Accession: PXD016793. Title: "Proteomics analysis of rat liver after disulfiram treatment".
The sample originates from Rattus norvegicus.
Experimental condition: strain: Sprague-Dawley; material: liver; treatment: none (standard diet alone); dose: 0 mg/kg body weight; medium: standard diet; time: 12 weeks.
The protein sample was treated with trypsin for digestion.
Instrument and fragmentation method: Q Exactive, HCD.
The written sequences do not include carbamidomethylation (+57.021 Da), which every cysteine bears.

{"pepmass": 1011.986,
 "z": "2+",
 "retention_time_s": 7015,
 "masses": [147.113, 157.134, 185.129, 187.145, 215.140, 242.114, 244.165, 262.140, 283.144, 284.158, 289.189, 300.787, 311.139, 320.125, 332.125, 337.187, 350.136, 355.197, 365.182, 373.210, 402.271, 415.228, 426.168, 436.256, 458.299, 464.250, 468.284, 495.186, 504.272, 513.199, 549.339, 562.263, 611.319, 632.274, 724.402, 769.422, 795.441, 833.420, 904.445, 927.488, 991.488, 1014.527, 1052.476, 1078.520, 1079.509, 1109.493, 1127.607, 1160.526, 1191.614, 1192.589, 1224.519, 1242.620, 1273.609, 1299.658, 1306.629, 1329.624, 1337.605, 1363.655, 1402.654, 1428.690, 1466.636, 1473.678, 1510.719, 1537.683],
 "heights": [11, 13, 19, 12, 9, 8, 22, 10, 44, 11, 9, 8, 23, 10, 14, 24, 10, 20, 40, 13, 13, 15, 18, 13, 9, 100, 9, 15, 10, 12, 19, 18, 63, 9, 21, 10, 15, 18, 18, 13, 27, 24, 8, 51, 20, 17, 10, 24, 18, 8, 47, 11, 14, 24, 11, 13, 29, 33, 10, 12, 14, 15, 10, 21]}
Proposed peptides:
1) LASTLAELDGCLQM(+15.99)LEDK | 99%
Elemental formula: C84H143N21O32S2 | Theoretical neutral mass: 2021.9649 Da | Matched intensity: 25% | Bond coverage: 11 of 17 | Protein match: glutathione transferase (Gstt3, A0A8I6GKZ0) | Protein's organism: Rattus norvegicus | Precursor neutral mass: 2021.957 Da
Peak identities:
147.113  y1
157.134  a2
185.129  b2
244.165  a3
262.140  y2
355.197  b4-18
373.210  b4
468.284  b5-18
504.272  y4
1052.476  y8
1109.493  y9
1160.526  y10-64
1224.519  y10
1273.609  y11-64
1337.605  y11
1402.654  y12-64
1466.636  y12
1537.683  y13
Looks chimeric with: YFDSFGDLSSASAIM(+15.99)GNPK/2 at m/z 1011.95, with b2 311.139, y4 415.228, b3 426.168, b4 513.199, y5 562.263, y8 833.420, y10 991.488, y11 1078.520, y13 1306.629, y14 1363.655, y15 1510.719